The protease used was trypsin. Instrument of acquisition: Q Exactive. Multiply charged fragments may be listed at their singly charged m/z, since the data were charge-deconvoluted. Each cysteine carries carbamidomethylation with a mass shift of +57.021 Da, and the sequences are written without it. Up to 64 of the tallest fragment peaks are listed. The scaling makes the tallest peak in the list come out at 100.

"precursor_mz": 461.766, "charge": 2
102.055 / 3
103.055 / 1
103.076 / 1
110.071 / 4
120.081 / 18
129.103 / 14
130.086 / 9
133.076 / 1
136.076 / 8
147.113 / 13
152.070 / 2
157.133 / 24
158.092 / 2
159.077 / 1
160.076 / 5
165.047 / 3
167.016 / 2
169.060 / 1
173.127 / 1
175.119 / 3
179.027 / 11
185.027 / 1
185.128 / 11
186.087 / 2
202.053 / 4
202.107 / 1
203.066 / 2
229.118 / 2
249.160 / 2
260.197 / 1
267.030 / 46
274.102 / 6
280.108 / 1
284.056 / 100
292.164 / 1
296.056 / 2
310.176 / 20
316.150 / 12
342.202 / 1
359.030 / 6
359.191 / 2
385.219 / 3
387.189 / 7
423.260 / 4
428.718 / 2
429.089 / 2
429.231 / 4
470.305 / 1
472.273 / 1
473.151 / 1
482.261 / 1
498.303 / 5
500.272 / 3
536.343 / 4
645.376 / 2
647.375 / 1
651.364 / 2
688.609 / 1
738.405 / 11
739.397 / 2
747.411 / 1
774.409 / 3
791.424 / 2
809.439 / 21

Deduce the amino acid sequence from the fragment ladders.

The precursor ion (m/z 461.766, charge 2+) has a neutral mass of 921.517 Da.

y-ion series, C-terminus onward, starting at 19.018 (water plus a proton):
y1 147.113: +128.095 = K
y2 310.176: +163.063 = Y
y3 423.260: +113.084 = L/I
y4 536.343: +113.083 = L/I
y5 651.364: +115.021 = D
y6 738.405: +87.041 = S
y7 809.439: +71.034 = A
The last y ion falls 113.09 short of MH+, which corresponds to L/I

b ions, from the N-terminus, starting at a proton (1.007):
b2 185.128: +184.121 = maybe A + L/I; order not shown
b4 387.189: +202.061 = maybe A + M, or D + S; order not shown
b5 500.272: +113.083 = L/I
Gap from the last b ion to MH+ - H2O: 404.24 = a stretch of undetermined residues

The matching sequence is IASDLLYK, which has a calculated mass of 921.517 Da. The masses do not tell L from I, so that choice is not read from the ladders.

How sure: 99%
Assignments: 129.103: y1-H2O, 130.086: y1-NH3, 136.076: imm(Y), 147.113: y1, 157.133: a2, 185.128: b2, 274.102: internal ASD, 292.164: y2-H2O, 310.176: y2, 316.150: internal SDL, 342.202: internal DLL, 359.191: a4, 387.189: b4, 423.260: y3, 429.231: internal SDLL, 472.273: a5, 482.261: b5-H2O, 500.272: b5, 536.343: y4, 651.364: y5, 738.405: y6, 791.424: y7-H2O, 809.439: y7